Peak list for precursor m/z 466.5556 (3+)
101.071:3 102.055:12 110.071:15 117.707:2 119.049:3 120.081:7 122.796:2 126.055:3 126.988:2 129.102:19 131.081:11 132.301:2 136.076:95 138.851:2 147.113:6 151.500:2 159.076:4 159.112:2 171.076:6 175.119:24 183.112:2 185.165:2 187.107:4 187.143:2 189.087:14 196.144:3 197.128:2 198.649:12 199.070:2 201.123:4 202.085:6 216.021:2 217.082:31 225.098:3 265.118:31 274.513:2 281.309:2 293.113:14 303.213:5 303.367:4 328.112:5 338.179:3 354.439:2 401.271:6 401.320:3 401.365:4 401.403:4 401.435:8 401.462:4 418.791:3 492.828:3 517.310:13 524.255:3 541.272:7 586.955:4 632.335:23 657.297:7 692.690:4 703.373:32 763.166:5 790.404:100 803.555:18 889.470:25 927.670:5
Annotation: y1 175.119, y2 303.213, y4 517.310, y5 632.335, y6 703.373, y7 790.404, y8 889.470, b2 293.113, a2 265.118, int SA-CO 131.081, int SA 159.076, int VS-CO 159.112, int VS 187.107, int ES-CO 189.087, int ES-H2O 199.070, int ES 217.082, imm E 102.055, imm Y 136.076
Possible peptides:
#1 YESEVSADDVKR | firm
Modifications: none | Theoretical neutral mass: 1396.6470 Da | Mass error: -1.5 ppm | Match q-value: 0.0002 | Protein match: Vacuolar-sorting protein SNF8 (G4LYR8) | Location: 134-145 | Species: Schistosoma mansoni | Neutral mass: 1396.645 Da | Residues whose order the peaks leave open: Y1-E2, S3-E4, D9-V10

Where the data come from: Sample from Schistosoma mansoni. Sample details: material: esophageal fragment of adult worm; time: adult, 45 days after mouse infection. Digestion was done with trypsin. Which instrument? Q Exactive HF.